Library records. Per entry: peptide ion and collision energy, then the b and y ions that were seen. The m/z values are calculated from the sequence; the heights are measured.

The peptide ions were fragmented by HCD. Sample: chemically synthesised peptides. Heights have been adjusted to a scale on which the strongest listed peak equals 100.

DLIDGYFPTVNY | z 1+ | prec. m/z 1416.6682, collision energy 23
593.293 ... 100 y5
740.361 ... 31 y6
824.383 ... 23 b7
1121.551 ... 19 b10
677.314 ... 8 b6
1235.594 ... 5 b11
1022.483 ... 4 b9
960.446 ... 3 y8
1075.473 ... 3 y9
903.425 ... 2 y7
921.435 ... 2 b8
395.193 ... 1 y3
1188.557 ... 1 y10

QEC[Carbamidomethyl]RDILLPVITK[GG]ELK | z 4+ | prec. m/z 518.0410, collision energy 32
732.425 ... 100 y5
845.509 ... 61 y6
458.221 ... 43 b7(2+)
915.435 ... 39 b7
1028.519 ... 37 b8
631.377 ... 31 y4
514.763 ... 27 b8(2+)
563.290 ... 25 b9(2+)
521.319 ... 21 y8(2+)
401.679 ... 18 b6(2+)
147.113 ... 13 y1
260.197 ... 12 y2
802.351 ... 11 b6
389.239 ... 10 y3
944.578 ... 9 y7
1041.630 ... 7 y8
366.716 ... 6 y5(2+)
423.258 ... 5 y6(2+)
612.824 ... 5 b10(2+)
689.267 ... 4 b5
345.137 ... 3 b5(2+)
258.108 ... 2 b2

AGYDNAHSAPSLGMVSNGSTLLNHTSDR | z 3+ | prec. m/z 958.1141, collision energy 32
1401.672 ... 100 y13
729.327 ... 86 y6
1241.555 ... 65 b13
887.364 ... 64 b9
842.411 ... 59 y7
1200.597 ... 54 y11
621.281 ... 53 b13(2+)
1372.595 ... 42 b14
1056.543 ... 38 y9
1314.640 ... 38 y12
478.226 ... 37 y4
615.284 ... 37 y5
175.119 ... 34 y1
955.496 ... 33 y8
993.489 ... 32 y19(2+)
816.327 ... 29 b8
1143.575 ... 25 y10
1500.740 ... 20 y14
377.178 ... 19 y3
1071.449 ... 17 b11
1471.663 ... 16 b15
750.874 ... 15 y14(2+)
1184.533 ... 14 b12
865.384 ... 10 b18(2+)
421.709 ... 9 y7(2+)
592.236 ... 9 b6
657.823 ... 9 y12(2+)
686.801 ... 9 b14(2+)
1029.008 ... 9 y20(2+)
1141.053 ... 9 y22(2+)
308.146 ... 8 y5(2+)
365.167 ... 8 y6(2+)
1688.802 ... 8 y16
290.146 ... 7 y2
600.802 ... 7 y11(2+)
844.905 ... 7 y16(2+)
1072.507 ... 7 b22(2+)
592.770 ... 6 b12(2+)
528.775 ... 5 y9(2+)
536.228 ... 5 b11(2+)
572.291 ... 5 y10(2+)
779.851 ... 5 b16(2+)
407.156 ... 4 b4
521.199 ... 4 b5
944.963 ... 4 y18(2+)
1558.695 ... 4 b16
1672.738 ... 4 b17
292.129 ... 3 b3
1248.582 ... 3 b25(2+)
1349.612 ... 3 b27(2+)
1631.781 ... 3 y15

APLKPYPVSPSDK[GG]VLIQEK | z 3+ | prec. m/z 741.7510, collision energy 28
635.854 ... 100 y10(2+)
953.545 ... 53 b9
679.370 ... 32 y11(2+)
1270.700 ... 29 y10
866.513 ... 28 b8
907.488 ... 27 y15(2+)
777.430 ... 24 y13(2+)
670.392 ... 23 b6
630.382 ... 22 y5
729.451 ... 21 y6
517.298 ... 20 y4
404.214 ... 18 y3
169.097 ... 16 b2
384.226 ... 16 b7(2+)
147.113 ... 15 y1
1357.732 ... 15 y11
276.155 ... 11 y2
410.276 ... 11 b4
797.435 ... 11 b14(2+)
971.588 ... 11 y7
282.181 ... 9 b3
853.977 ... 9 b15(2+)
1086.615 ... 9 y8
486.298 ... 7 y7(2+)
1553.853 ... 7 y13
477.276 ... 6 b9(2+)
1173.647 ... 6 y9

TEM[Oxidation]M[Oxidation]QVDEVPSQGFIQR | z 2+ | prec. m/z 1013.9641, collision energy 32
932.495 ... 100 y8
1275.633 ... 22 y11
620.352 ... 10 y5
1160.606 ... 8 y10
653.227 ... 7 b5
1374.701 ... 7 y12
378.133 ... 6 b3
752.295 ... 6 b6
175.119 ... 5 y1
416.262 ... 5 y3
303.178 ... 4 y2
835.442 ... 4 y7
996.365 ... 4 b8
525.168 ... 3 b4
748.410 ... 3 y6
867.322 ... 3 b7
1502.760 ... 3 y13
563.330 ... 2 y4
1095.433 ... 1 b9

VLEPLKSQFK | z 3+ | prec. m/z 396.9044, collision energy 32
424.255 ... 100 y7(2+)
509.272 ... 52 y4
637.367 ... 50 y5
847.504 ... 40 y7
750.451 ... 27 y6
147.113 ... 25 y1
294.181 ... 23 y2
213.160 ... 18 b2
422.240 ... 7 y3
375.729 ... 6 y6(2+)
319.187 ... 3 y5(2+)
545.319 ... 3 y9(2+)
488.777 ... 2 y8(2+)

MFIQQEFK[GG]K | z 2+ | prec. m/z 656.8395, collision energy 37
279.116 ... 100 b2
389.251 ... 66 y2
536.319 ... 48 y3
665.362 ... 20 y4
147.113 ... 17 y1
1034.563 ... 16 y7
921.479 ... 14 y6
793.420 ... 13 y5
392.200 ... 12 b3
1181.631 ... 6 y8